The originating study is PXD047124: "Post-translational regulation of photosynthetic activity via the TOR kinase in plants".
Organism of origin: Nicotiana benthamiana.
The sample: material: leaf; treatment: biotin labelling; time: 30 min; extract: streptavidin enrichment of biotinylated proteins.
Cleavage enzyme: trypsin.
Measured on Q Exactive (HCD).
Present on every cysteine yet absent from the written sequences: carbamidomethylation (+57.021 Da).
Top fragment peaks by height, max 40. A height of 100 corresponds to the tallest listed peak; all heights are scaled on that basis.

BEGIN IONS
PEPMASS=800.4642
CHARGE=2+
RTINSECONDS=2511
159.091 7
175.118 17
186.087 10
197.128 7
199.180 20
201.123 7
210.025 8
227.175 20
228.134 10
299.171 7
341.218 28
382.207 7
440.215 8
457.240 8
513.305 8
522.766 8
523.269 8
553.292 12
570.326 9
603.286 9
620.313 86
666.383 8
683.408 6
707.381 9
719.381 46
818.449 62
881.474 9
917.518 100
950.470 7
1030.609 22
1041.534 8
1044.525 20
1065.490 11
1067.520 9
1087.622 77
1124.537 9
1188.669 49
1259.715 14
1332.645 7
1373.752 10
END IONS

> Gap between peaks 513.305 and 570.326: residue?
Subtraction gives 57.021, which matches the residue mass of glycine (G) (57.021).

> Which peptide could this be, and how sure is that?
LLNATGIVVVPGSGFR
Probability: 99%

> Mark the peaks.
175.118 [y1] | 186.087 [int NA] | 197.128 [int VP] | 199.180 [a2] | 227.175 [b2] | 228.134 [int LN] | 299.171 [int LNA] | 341.218 [b3] | 513.305 [b5] | 553.292 [b6-NH3] | 570.326 [b6] | 603.286 [y6-NH3] | 620.313 [y6] | 666.383 [b7-NH3] | 683.408 [b7] | 719.381 [y7] | 818.449 [y8] | 917.518 [y9] | 1030.609 [y10] | 1087.622 [y11] | 1188.669 [y12] | 1259.715 [y13] | 1373.752 [y14]
Probably mixed in: YRVENLYEGPLDDQYANAIR, charge 3, m/z 800.39; its peaks: 707.381 [y6] | 950.470 [y8] | 1065.490 [y9] | 1067.520 [b8] | 1124.537 [b9] | 1332.645 [y12]